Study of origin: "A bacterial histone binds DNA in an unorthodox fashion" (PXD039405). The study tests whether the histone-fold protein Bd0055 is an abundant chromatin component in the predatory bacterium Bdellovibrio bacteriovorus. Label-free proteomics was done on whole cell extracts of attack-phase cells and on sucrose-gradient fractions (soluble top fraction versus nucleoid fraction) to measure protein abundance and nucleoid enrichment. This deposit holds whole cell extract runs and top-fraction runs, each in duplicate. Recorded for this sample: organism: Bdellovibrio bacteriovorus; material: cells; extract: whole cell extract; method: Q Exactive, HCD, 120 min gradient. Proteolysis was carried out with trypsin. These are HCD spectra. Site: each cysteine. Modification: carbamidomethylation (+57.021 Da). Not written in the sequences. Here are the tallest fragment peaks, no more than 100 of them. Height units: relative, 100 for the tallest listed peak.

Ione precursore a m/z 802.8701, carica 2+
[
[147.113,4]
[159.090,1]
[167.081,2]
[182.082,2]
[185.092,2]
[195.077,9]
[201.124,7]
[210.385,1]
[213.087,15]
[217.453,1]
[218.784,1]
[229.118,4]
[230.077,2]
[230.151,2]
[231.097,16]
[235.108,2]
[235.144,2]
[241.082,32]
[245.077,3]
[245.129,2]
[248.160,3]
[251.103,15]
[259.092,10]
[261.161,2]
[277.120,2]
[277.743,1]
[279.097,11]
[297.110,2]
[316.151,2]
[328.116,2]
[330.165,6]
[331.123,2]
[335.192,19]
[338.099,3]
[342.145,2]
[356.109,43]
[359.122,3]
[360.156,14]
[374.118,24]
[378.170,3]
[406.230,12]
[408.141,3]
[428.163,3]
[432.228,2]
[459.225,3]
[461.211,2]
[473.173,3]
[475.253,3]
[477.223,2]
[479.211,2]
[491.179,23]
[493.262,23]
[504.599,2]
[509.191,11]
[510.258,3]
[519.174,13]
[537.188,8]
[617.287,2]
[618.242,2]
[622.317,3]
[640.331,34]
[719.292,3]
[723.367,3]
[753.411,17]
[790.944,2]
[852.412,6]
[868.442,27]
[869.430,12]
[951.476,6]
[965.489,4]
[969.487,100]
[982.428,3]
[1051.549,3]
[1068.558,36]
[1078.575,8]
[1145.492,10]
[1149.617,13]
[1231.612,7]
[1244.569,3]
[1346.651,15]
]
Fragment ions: 147.113 -> y_1; 248.160 -> y_2; 335.192 -> y_3; 406.230 -> y_4; 493.262 -> y_5; 640.331 -> y_6; 753.411 -> y_7; 868.442 -> y_8; 969.487 -> y_9; 1068.558 -> y_10; 1231.612 -> y_11; 1346.651 -> y_12; 259.092 -> b_2; 374.118 -> b_3; 537.188 -> b_4; 230.151 -> y_2-H2O; 475.253 -> y_5-H2O; 622.317 -> y_6-H2O; 951.476 -> y_9-H2O; 241.082 -> b_2-H2O; 356.109 -> b_3-H2O; 519.174 -> b_4-H2O; 618.242 -> b_5-H2O; 719.292 -> b_6-H2O; 231.097 -> a_2; 509.191 -> a_4; 201.124 -> internal-VT; 229.118 -> internal-DL; 235.108 -> internal-FS; 245.077 -> internal-ED; 251.103 -> internal-DY-CO; 261.161 -> internal-LF; 279.097 -> internal-DY; 316.151 -> internal-VTD; 330.165 -> internal-TDL; 408.141 -> internal-EDY; 479.211 -> internal-DYVT
Best match: EEDYVTDLFSASTK
Reliability: about even
Other contenders: EEDYVTDIFSASTK, about even
Leucine and isoleucine cannot be told apart here.